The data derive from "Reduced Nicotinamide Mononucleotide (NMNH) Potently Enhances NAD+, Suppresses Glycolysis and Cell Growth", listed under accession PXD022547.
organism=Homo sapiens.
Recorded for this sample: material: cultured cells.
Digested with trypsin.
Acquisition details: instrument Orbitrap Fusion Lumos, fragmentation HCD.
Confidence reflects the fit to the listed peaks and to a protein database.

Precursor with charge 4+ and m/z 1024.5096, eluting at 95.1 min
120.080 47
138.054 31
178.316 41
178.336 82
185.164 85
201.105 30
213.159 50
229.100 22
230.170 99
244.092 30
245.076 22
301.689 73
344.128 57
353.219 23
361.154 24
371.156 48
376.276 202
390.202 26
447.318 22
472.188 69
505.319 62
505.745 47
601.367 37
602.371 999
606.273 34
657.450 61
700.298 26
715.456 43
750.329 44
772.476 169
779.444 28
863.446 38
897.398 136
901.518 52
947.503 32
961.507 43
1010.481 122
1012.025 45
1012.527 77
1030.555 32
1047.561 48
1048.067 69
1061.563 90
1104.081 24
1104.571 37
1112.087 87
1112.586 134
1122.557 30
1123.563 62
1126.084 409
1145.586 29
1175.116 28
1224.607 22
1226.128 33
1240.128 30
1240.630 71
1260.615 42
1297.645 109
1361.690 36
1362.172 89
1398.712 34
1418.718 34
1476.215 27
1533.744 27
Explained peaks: 376.276 y1 +K(+229.16), 505.319 y2 +E, 602.371 y3 +P, 301.689 y3++, 715.456 y4 +L, 772.476 y5 +G, 901.518 y6 +E, 1030.555 y7 +E, 1145.586 y8 +D, 1260.615 y9 +D, 390.202 b1 +(+229.16)-C(+57.02), 606.273 b3 +SE, 750.329 b5 +GS, 897.398 b6 +F, 1010.481 b7 +L, 1123.563 b8 +L, 1224.607 b9 +T, 863.446 b13++, 961.507 b15++ +PV, 1012.025 b16++ +T, 1061.563 b17++ +V, 1126.084 b18++ +E, 1240.128 b20++ +PM, 1297.645 b21++ +D, 201.105 PM-CO internal, 229.100 PM internal, 244.092 DQ internal, 245.076 DE internal, 344.128 PMD internal, 472.188 PMDQ internal, 700.298 PMDQLD internal, 120.080 immonium F, 230.170 cleaved tag, 1012.527 b16++ M+1, 1240.630 b20++ M+1
Suggested sequence: (+229.16)-C(+57.02)SEGSFLLTTFPRPVTVEPMDQLDDEEGLPEK(+229.16)
Estimated confidence: very high, 99%
Modified residues: a TMT 6/10/11-plex tag on the N-terminus, carbamidomethylation on C1 and a TMT 6/10/11-plex tag on K32
Mass error: -4.3 ppm
Share of listed intensity explained: 72%
Protein match: Non-POU domain-containing octamer-binding protein (NONO, Q15233)
Protein's organism: Homo sapiens